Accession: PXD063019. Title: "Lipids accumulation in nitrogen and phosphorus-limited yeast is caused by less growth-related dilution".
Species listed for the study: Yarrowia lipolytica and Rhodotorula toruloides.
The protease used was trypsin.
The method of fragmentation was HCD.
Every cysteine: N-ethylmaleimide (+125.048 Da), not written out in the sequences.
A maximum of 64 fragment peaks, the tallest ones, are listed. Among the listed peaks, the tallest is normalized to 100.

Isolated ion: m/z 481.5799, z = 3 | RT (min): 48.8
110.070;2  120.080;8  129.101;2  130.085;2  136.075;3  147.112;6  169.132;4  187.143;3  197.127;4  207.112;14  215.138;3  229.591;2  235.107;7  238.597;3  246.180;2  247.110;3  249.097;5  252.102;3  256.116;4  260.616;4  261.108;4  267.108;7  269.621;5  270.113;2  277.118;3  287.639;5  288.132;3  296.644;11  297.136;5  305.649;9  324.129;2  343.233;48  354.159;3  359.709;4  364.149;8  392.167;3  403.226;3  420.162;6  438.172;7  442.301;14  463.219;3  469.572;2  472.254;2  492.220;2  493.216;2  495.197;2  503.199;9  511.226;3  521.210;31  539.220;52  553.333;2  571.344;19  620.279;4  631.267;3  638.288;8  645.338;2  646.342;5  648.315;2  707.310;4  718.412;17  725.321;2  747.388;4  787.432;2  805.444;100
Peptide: EHGNTVSFEVPVK (prob. 99%)
Formula: C64H99N17O21; Explained intensity: 80%; Backbone bonds with an ion: 11 of 12; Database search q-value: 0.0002; Observed mass: 1441.718 Da; Stretches of unproven order: E1-H2
Peak assignments: imm H = 110.070, imm F = 120.080, y1-H2O = 129.101, y1-NH3 = 130.085, y1 = 147.112, VP-CO internal = 169.132, VP internal = 197.127, SF-CO internal = 207.112, SF internal = 235.107, y2 = 246.180, b2-H2O = 249.097, b5-H2O++ = 261.108, b2 = 267.108, b5++ = 270.113, FE internal = 277.118, b3 = 324.129, y3 = 343.233, b7-H2O++ = 354.159, y6++ = 359.709, SFE internal = 364.149, y7++ = 403.226, b4-H2O = 420.162, b4 = 438.172, y4 = 442.301, VSFE internal = 463.219, a5 = 511.226, b5-H2O = 521.210, b5 = 539.220, y5-H2O = 553.333, y5 = 571.344, b6-H2O = 620.279, b6 = 638.288, b7-H2O = 707.310, y6 = 718.412, b7 = 725.321, y7-H2O = 787.432, y7 = 805.444